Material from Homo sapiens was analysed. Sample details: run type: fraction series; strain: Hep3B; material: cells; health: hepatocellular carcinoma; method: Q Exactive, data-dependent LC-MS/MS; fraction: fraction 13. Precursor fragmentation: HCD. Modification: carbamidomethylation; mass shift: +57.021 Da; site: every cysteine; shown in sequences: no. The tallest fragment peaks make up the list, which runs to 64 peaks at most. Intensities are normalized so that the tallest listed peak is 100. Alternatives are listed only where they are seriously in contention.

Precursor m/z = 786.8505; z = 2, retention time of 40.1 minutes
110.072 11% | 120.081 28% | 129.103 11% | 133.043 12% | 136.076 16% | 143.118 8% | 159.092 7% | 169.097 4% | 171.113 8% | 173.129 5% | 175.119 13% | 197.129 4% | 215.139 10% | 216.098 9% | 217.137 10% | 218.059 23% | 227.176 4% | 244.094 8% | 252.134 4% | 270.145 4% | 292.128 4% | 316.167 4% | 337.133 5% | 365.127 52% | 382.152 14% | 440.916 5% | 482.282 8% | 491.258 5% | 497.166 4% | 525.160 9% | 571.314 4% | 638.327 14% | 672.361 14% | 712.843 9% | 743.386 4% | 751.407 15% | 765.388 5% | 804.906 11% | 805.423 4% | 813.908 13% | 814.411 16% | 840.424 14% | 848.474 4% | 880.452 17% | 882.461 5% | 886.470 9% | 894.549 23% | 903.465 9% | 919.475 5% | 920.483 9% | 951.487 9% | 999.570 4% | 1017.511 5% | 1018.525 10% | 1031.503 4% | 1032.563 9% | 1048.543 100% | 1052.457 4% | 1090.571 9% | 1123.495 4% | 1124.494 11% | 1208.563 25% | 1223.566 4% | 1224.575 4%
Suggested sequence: CGFCPAELFTNTR - 99%
Elemental formula: C67H101N19O21S2; Calculated mass: 1571.6861 Da; Intensity explained: 48%; Cleavages seen: 9 of 12; Organism: Homo sapiens; Stretches of unproven order: C1-G2, T10-T12
Labelled peaks:
  120.081 F immonium
  133.043 a1
  169.097 int(PA)
  175.119 y1
  216.098 int(TN)
  218.059 b2
  337.133 a3
  365.127 b3
  491.258 y4
  497.166 a4
  525.160 b4
  638.327 y5
  751.407 y6
  880.452 y7
  951.487 y8
  1048.543 y9
  1208.563 y10